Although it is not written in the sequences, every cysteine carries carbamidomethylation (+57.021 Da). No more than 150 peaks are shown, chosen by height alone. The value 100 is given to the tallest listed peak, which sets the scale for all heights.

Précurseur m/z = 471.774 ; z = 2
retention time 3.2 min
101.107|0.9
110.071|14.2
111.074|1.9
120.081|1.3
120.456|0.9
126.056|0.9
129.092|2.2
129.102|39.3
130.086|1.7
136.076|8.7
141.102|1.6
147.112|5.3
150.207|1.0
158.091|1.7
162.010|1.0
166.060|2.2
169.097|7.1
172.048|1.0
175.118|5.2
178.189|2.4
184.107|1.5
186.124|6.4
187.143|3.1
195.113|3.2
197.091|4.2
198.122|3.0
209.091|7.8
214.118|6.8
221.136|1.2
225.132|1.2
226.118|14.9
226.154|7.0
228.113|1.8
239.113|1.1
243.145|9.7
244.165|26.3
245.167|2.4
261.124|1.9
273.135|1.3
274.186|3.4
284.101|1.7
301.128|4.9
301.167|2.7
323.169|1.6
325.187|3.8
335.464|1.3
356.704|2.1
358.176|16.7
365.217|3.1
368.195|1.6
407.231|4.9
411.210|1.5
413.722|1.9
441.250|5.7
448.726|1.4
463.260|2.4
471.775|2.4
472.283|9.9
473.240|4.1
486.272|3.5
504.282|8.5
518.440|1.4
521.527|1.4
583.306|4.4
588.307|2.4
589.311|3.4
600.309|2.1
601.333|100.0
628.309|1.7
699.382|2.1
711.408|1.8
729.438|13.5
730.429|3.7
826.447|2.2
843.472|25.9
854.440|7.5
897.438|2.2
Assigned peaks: 147.11 -> y1 +K | 244.17 -> y2 +P | 407.23 -> y3 +Y | 504.28 -> y4 +P | 601.33 -> y5 +P | 301.17 -> y5++ | 365.22 -> y6++ +K | 843.47 -> y7 +N | 214.12 -> b2 +VN | 699.38 -> b6 | 129.10 -> y1-H2O | 130.09 -> y1-NH3 | 226.15 -> y2-H2O | 486.27 -> y4-H2O | 356.70 -> y6-NH3++ | 826.45 -> y7-NH3 | 413.72 -> y7-NH3++ | 197.09 -> b2-NH3 | 325.19 -> b3-NH3 | 186.12 -> a2 | 463.26 -> precursor-NH3++ | 471.78 -> precursor++ | 195.11 -> int(PP) | 243.15 -> int(NK) | 261.12 -> int(PY) | 358.18 -> int(PPY) | 101.11 -> K immonium | 136.08 -> Y immonium | 245.17 -> y2 isotope
Peptide call: VNKPPYPK
Probability correct: 0.99
Other possibilities: nothing close
Mods: none
Formula: C45H71N11O11
Explained intensity: 65%
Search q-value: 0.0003

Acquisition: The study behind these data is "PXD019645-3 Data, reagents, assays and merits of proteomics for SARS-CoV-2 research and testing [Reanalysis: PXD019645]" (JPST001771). The proteins were cleaved with trypsin. MS used: Orbitrap Fusion Lumos.